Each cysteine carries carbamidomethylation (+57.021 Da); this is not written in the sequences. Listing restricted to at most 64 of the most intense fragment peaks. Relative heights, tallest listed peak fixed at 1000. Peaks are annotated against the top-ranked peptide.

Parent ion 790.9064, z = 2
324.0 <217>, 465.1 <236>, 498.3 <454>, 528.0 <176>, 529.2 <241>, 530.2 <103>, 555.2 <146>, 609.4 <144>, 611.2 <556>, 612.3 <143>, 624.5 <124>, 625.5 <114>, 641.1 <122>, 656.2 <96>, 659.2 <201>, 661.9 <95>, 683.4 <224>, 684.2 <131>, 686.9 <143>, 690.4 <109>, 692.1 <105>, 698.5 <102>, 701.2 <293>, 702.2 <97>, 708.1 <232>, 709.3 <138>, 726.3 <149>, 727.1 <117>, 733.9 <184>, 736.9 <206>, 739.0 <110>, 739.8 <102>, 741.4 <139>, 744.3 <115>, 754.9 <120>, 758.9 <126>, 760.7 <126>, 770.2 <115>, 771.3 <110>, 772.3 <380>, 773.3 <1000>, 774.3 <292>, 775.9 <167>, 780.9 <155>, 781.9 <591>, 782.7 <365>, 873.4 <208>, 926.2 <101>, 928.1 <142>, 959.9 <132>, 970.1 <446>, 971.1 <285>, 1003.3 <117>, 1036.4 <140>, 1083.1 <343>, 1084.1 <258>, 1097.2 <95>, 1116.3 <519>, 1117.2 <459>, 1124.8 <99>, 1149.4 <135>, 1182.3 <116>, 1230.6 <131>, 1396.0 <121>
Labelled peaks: 781.9 parent-H2O++, 611.2 y(5), 1116.3 y(9), 1117.2 y(9) iso1, 498.3 y(4), 970.1 b(8), 1083.1 b(9), 971.1 b(8) iso1, 1084.1 b(9) iso1, 465.1 b(4), 708.1 b(6), 324.0 a(3), 873.4 y(7), 726.3 y(6), 612.3 y(5) iso1, 741.4 y(12)++
Rank 1: [+42.0106]-GDHINEFDIPLLR, 99%
Modified residues: acetylation on the N-terminus
Theoretical neutral mass: 1579.7995 Da
Precursor mass error: -0.8 ppm
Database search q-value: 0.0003
Taxon: Ceratopteris richardii
Measured neutral mass: 1579.798 Da
Stretches of unproven order: D2-I4, N5-E6, P10-R13

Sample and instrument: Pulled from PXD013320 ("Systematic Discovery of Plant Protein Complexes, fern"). The sample under study is from Ceratopteris richardii. Experimental condition: run type: fraction series; material: frond extract; extract: native extract, size exclusion chromatography. The peptides result from digestion with trypsin. Instrument used: Orbitrap Fusion. Low-resolution MS/MS; allow 0.5 m/z on fragment masses.